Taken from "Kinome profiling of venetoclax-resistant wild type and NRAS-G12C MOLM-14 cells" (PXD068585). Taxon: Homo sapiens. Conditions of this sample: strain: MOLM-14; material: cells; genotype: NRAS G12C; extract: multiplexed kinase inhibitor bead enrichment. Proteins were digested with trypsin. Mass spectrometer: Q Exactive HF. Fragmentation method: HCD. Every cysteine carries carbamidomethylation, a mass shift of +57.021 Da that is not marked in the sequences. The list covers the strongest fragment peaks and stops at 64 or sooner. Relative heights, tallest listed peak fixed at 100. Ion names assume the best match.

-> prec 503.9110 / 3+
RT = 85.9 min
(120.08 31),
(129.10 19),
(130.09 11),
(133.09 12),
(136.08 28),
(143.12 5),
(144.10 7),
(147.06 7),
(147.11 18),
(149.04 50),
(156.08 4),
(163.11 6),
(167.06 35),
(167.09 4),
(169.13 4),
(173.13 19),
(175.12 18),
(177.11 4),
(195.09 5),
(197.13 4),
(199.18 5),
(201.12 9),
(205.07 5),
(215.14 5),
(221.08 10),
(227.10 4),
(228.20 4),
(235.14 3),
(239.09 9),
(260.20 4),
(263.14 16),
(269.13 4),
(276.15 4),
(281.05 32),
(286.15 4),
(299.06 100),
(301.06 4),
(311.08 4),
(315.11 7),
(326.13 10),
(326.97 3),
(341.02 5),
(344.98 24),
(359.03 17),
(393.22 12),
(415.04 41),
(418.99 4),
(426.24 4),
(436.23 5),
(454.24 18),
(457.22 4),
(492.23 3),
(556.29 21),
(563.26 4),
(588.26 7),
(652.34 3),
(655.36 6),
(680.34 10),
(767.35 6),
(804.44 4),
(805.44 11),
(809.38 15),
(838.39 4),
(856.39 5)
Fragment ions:
| m/z | ion |
|---|---|
| 263.14 | y2 |
| 457.22 | y4 |
| 588.26 | y5 |
| 286.15 | b2 |
| 454.24 | b4 |
| 276.15 | b5^2+ |
| 680.34 | b6 |
| 809.38 | b7 |
| 269.13 | b2-NH3 |
| 436.23 | b4-H2O |
| 426.24 | a4 |
| 652.34 | a6 |
| 120.08 | imm F |
Ranked matches:
- ERPAPEELMGHPF (prob. 0.95)
Calculated mass: 1508.7082 Da | Backbone bonds with an ion: 8 of 12 | Specificity: one end was not made by the enzyme | Order not fixed by the main ion series: E1-R2, P3-A4, G10-H11, P12-F13